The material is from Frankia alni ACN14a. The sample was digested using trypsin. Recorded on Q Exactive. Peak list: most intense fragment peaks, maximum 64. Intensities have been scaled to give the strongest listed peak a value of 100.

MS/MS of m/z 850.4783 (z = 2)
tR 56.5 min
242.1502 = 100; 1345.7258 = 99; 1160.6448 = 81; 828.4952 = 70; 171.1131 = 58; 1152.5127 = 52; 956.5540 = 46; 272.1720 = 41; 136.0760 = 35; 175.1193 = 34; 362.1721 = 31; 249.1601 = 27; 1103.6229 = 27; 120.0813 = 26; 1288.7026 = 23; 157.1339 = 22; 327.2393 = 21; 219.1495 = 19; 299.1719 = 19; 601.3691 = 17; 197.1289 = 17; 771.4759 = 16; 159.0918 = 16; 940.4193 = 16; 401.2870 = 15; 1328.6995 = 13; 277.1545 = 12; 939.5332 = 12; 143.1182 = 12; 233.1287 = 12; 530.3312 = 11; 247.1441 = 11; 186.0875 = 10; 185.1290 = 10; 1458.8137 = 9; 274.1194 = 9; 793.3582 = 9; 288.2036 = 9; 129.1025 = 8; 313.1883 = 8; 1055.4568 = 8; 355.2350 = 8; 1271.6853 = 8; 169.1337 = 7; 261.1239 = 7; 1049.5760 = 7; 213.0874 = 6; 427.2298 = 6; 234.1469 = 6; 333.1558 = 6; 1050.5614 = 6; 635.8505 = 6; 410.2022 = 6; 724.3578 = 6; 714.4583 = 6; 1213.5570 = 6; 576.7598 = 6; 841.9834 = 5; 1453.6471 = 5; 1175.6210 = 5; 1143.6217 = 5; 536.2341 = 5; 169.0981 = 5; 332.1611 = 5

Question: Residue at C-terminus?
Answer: R, arginine.

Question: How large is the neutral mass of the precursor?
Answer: 1698.942 Da, found by subtracting 1.00728 from the m/z and multiplying the difference by 2.

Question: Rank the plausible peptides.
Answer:
#1 VAAIGQGFQGGLAELIR - 99%

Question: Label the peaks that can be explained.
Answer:
b3 242.15
y13 1345.73
y11 1160.64
y8 828.50
b2 171.11
y9 956.55
y1 175.12
y10 1103.62
imm F 120.08
y12 1288.70
int. AI-CO 157.13
a4 327.24
int. IGQ 299.17
y5 601.37
y7 771.48
y3 401.29
y13-NH3 1328.70
y9-NH3 939.53
a2 143.12
y4 530.33
int. GQ 186.09
int. AI 185.13
y14 1458.81
y2 288.20
int. AAIG 313.19
b4 355.24
y12-NH3 1271.69
int. QGF 333.16
y12-H2O^2+ 635.85
y6 714.46
y11-NH3 1143.62
Probable second peptide in the scan: FVDWPDFGSIC[Carbamidomethyl]SGGR (2+), giving b2 247.14, b3 362.17, y8 793.36, y10 1055.46, y11 1152.51